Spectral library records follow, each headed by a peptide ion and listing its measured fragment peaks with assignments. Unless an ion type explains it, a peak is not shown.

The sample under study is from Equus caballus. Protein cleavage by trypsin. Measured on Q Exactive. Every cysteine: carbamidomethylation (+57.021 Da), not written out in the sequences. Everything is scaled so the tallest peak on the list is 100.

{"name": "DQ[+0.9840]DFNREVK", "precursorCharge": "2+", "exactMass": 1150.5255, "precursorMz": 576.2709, "ms2": [[147.113,100,"y1+"],[129.103,83,"y1-H2O+"],[217.082,76,"a2+"],[130.087,70,"y1-NH3+"],[907.463,32,"y7+"],[120.081,30,"imm F"],[792.438,29,"y6+"],[245.077,28,"b2+"],[906.365,27,"b7+"],[246.182,23,"y2+"],[102.056,17,"imm E"],[878.365,13,"a7+"],[227.066,12,"b2-H2O+"],[645.369,12,"y5+"],[509.752,11,"y8-H2O++"],[360.104,11,"b3+"]]}
Estimated confidence: 98%

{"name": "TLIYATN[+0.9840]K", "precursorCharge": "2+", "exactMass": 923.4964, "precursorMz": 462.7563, "ms2": [[129.103,100,"y1-H2O+"],[187.144,84,"a2+"],[136.076,36,"imm Y"],[147.113,21,"y1+"],[215.139,16,"b2+"],[209.103,15,"y4-NH3++"],[130.087,14,"y1-NH3+"],[710.372,11,"y6+"],[363.188,10,"y3+"],[262.140,9,"y2+"],[597.288,9,"y5+"],[434.224,7,"y4+"]]}
Estimated confidence: 95%

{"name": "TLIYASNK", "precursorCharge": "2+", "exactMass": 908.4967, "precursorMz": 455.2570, "ms2": [[187.144,100,"a2+"],[129.103,55,"y1-H2O+"],[136.076,47,"imm Y"],[582.289,30,"y5+"],[215.139,24,"b2+"],[147.113,16,"y1+"],[419.226,15,"y4+"],[261.156,15,"y2+"],[695.371,13,"y6+"],[130.087,10,"y1-NH3+"],[197.129,5,"b2-H2O+"]]}
Estimated confidence: 85%